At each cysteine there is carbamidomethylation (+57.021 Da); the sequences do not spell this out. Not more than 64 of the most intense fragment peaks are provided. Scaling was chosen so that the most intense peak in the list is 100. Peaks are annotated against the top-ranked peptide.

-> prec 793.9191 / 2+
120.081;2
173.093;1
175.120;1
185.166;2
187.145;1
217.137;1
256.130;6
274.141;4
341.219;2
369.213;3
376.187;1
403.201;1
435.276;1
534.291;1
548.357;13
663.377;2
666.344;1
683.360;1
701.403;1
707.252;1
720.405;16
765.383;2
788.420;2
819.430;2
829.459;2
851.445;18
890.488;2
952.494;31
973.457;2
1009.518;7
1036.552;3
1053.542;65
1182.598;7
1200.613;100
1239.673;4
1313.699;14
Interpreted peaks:
y1+ +R	175.120
y3+ +FI	435.276
y4+ +I	548.357
y5+ +D	663.377
y6+ +G	720.405
y7+ +M	851.445
y8+ +T	952.494
y9+ +T	1053.542
y10+ +F	1200.613
y11+ +I	1313.699
b2+ +TA	173.093
b3+ +T	274.141
b5+ +IF	534.291
y10-H2O+	1182.598
b3-H2O+	256.130
b4-H2O+	369.213
DIF internal	376.187
immonium F	120.081
Peptide call: TATIFTTMGDIFIR
Chance of being right: 99%
Not ruled out: none in contention
Modified residues: none
Chemical formula: C72H115N17O21S
Theoretical neutral mass: 1585.8174 Da
Intensity explained: 88%
Backbone bonds with an ion: 11 of 13
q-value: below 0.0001

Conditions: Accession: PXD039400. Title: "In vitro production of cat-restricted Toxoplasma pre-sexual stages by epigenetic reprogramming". The study covers Homo sapiens and Toxoplasma gondii RH. The sample: strain: RH AP2XII-1 mAID / AP2XI-2 mAID; material: infected human foreskin fibroblast cells; genotype: AP2XII-1 and AP2XI-2 conditional double knockdown (auxin-inducible degron); treatment: indole-3-acetic acid (AP2 depletion); time: 48 h; medium: DMEM with 10% fetal bovine serum. Cleavage enzyme: trypsin. Instrument = Q Exactive HF.